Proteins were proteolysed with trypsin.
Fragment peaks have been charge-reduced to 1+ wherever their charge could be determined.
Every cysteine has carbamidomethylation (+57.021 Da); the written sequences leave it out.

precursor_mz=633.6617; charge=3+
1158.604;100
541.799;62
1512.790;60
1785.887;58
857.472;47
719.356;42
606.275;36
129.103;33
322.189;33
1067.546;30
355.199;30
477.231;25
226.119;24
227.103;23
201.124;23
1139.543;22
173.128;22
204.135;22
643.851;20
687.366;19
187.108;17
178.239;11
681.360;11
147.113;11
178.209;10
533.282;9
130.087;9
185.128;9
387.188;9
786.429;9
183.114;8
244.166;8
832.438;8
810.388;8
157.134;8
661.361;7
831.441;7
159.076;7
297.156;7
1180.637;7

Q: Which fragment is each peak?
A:
- 1158.604: y12
- 1512.790: y15
- 1785.887: y18
- 719.356: y7
- 606.275: y6
- 129.103: y1-H2O
- 1067.546: b11
- 355.199: int. PEK
- 477.231: y5
- 227.103: int. PE
- 201.124: b2
- 173.128: a2
- 204.135: y2
- 643.851: y13 2+
- 187.108: y2-NH3
- 147.113: y1
- 130.087: y1-NH3
- 185.128: int. AI
- 387.188: b4
- 183.114: b2-H2O
- 244.166: a3
- 832.438: y8
- 157.134: int. AI-CO
- 159.076: int. SA
- 1180.637: b12

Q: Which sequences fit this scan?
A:
- ISADPEKPSAAIIESADGK | 99%

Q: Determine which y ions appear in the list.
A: y1, y2, y5, y6, y7, y8, y12, y13, y15 and y18.

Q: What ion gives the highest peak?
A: The ion y12 gives the peak at m/z 1158.604; it corresponds to the last 12 residues (PSAAIIESADGK), charge 1+.